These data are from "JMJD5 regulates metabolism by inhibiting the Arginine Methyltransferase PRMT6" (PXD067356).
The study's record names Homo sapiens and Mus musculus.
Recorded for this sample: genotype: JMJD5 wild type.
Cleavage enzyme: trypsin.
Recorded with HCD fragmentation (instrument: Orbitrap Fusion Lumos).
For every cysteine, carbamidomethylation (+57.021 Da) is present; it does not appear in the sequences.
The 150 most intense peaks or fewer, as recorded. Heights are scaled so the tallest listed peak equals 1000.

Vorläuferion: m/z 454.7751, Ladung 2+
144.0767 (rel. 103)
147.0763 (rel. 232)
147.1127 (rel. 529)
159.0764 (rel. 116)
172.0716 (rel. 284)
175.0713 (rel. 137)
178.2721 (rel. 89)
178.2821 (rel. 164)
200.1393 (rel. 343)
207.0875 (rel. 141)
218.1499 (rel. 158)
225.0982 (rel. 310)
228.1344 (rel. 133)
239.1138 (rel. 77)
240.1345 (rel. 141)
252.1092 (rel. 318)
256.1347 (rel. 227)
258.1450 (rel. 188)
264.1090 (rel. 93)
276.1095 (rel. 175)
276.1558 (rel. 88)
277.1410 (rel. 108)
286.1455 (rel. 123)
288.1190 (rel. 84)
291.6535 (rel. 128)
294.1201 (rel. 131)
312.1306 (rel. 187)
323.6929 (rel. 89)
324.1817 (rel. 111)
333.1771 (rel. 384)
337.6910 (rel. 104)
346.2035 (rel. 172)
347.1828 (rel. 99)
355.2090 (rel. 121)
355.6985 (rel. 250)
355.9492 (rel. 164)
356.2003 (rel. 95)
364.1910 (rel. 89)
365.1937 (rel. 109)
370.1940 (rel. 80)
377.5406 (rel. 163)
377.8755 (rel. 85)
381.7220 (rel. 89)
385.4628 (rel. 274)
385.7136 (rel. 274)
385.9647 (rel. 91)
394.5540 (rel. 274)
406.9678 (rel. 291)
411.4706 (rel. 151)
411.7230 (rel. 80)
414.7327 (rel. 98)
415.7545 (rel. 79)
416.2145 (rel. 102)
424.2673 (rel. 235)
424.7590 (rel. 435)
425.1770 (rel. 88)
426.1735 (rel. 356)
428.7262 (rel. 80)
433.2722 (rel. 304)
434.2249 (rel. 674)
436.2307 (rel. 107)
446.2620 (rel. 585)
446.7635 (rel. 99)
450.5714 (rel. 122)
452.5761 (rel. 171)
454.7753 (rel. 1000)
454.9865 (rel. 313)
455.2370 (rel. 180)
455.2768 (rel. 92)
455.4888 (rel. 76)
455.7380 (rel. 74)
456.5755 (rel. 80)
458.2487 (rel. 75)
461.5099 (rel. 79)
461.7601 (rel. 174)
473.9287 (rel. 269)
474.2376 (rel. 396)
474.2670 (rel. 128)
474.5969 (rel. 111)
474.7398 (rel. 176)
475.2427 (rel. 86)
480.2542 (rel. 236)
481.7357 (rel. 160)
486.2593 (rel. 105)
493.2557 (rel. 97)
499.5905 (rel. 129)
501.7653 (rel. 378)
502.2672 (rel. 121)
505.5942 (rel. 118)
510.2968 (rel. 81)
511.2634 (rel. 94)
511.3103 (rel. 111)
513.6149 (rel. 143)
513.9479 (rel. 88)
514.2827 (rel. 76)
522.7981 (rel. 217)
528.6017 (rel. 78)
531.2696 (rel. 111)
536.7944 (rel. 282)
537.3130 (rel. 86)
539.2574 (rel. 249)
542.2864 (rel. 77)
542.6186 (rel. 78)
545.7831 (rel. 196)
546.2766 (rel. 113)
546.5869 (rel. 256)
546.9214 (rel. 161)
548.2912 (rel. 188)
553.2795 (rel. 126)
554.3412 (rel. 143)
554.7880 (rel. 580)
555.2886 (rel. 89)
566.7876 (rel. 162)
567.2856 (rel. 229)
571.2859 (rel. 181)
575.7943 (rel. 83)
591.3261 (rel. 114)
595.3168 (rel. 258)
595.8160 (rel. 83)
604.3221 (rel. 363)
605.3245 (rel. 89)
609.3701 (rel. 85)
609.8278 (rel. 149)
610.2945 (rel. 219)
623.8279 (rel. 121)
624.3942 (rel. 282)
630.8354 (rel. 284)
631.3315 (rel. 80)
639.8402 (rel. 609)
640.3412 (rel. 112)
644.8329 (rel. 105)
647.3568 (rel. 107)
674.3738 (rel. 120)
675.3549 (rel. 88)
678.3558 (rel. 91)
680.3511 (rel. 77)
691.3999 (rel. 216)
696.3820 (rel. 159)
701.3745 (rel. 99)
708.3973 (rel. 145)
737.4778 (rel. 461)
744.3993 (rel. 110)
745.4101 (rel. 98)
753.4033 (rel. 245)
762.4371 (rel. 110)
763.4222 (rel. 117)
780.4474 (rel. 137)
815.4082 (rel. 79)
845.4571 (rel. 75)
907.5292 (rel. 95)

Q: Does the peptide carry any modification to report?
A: Yes, carbamylation on the N-terminus.

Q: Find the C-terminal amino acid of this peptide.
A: Residue: lysine (K).

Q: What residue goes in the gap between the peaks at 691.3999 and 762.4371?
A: The gap comes to 71.0372. The residue that fits is alanine (A), residue mass 71.0371.

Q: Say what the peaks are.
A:
* 144.0767 = a1
* 147.1127 = y1
* 172.0716 = b1
* 200.1393 = y2-H2O
* 218.1499 = y2
* 337.6910 = b5-NH3++
* 346.2035 = b5++
* 355.2090 = y3
* 381.7220 = b6++
* 446.2620 = parent-NH3++
* 446.7635 = parent-NH3++ 13C
* 454.7753 = parent++
* 455.2768 = parent++ 13C
* 511.3103 = y4
* 537.3130 = b4-NH3
* 554.3412 = b4
* 624.3942 = y5
* 674.3738 = b5-NH3
* 691.3999 = b5
* 737.4778 = y6
* 762.4371 = b6

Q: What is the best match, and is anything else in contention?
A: [+43.0058]-QLLRHAK
Probability: 0.90

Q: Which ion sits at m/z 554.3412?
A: The signal at m/z 554.3412 corresponds to b4, namely the first 4 residues (QLLR), charge 1+.